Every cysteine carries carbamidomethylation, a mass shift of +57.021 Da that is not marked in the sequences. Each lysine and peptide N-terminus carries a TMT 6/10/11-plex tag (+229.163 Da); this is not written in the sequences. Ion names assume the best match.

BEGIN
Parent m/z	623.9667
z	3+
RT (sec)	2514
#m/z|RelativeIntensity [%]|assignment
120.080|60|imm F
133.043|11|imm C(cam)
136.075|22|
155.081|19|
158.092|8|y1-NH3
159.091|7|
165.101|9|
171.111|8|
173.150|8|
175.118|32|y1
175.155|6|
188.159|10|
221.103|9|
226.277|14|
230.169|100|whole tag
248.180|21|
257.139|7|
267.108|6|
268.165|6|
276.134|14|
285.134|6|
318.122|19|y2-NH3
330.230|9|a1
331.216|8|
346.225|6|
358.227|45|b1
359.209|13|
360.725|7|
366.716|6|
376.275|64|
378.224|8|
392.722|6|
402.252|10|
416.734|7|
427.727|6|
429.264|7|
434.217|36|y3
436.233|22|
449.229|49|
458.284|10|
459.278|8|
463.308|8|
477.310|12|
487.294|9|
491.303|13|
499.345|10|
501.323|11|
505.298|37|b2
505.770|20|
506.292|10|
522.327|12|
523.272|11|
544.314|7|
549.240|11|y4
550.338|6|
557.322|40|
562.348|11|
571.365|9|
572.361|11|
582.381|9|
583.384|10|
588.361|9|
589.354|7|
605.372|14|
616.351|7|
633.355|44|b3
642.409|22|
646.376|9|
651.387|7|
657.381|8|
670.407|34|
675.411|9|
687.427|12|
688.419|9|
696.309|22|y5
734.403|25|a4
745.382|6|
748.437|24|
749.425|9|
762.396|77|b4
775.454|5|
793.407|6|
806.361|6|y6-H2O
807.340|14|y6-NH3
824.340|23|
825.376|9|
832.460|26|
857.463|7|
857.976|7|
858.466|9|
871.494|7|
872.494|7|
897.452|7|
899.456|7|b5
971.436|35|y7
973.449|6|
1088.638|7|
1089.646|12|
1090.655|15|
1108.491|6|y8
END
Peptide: QFQEHFQFDVCR
Certainty: 99%
Mods: only the fixed ones
Elemental formula: C81[13C]4H121N22[15N]O23S
Explained intensity: 38%
Bonds covered: 9 of 11
From protein: Zinc finger CCCH domain-containing protein 7B (ZC3H7B, Q9UGR2)
Protein's organism: Homo sapiens
Stretches of unproven order: F6-Q7, V10-C11

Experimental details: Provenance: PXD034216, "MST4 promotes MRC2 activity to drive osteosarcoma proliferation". Sampled organism(s): Homo sapiens. Sample conditions: strain: SaOS-2; material: osteosarcoma cells; tmt mix: MST4 overexpression and empty vector control, three replicates each. The proteins underwent trypsin digestion. Fragmentation: HCD; instrument: Orbitrap Fusion.